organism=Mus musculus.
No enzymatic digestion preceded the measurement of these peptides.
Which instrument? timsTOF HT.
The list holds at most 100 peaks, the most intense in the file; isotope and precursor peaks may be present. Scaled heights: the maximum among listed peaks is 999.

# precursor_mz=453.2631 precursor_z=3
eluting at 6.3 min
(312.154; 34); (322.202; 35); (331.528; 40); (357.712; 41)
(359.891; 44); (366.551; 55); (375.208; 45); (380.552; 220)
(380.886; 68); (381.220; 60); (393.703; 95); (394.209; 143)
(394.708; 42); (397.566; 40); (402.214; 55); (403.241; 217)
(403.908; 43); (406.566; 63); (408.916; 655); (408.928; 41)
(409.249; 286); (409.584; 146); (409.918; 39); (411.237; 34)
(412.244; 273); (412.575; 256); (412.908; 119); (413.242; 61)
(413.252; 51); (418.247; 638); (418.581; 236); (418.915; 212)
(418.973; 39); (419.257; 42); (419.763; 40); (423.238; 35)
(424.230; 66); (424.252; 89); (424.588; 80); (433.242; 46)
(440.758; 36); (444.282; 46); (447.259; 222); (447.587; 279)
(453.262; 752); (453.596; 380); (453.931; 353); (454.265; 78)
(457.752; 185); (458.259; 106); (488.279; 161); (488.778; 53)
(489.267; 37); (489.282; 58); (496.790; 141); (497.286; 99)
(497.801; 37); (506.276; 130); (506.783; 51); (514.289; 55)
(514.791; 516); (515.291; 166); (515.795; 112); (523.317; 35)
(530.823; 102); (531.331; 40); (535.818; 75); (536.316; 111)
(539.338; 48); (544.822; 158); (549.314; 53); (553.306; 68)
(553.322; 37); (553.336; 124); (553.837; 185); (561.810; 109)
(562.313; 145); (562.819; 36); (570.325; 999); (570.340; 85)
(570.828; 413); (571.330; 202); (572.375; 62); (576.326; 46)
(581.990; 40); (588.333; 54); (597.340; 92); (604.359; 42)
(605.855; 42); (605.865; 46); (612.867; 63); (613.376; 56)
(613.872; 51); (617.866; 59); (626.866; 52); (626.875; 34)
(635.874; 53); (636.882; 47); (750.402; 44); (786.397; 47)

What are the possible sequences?
FPNRRDKPKLS [99%]

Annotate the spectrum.
393.703 (b6++); 444.282 (y4); 447.259 (precursor-H2O+++); 447.587 (precursor-NH3+++); 453.262 (precursor+++); 453.596 (precursor+++ iso1); 453.931 (precursor+++ iso2); 454.265 (precursor+++ iso3); 457.752 (b7++); 497.286 (internal-RDKP); 506.276 (b8++); 561.810 (b9-NH3++); 562.313 (b9-NH3++ iso1); 562.819 (b9-NH3++ iso2); 570.325 (b9++); 570.828 (b9++ iso1); 571.330 (b9++ iso2); 572.375 (y5); 597.340 (y10-NH3++); 605.855 (y10++); 617.866 (b10-H2O++); 626.866 (b10++); 786.397 (b6)

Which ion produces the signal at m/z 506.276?
mz=506.276; ion=b8++; description=the first 8 residues (FPNRRDKP), charge 2+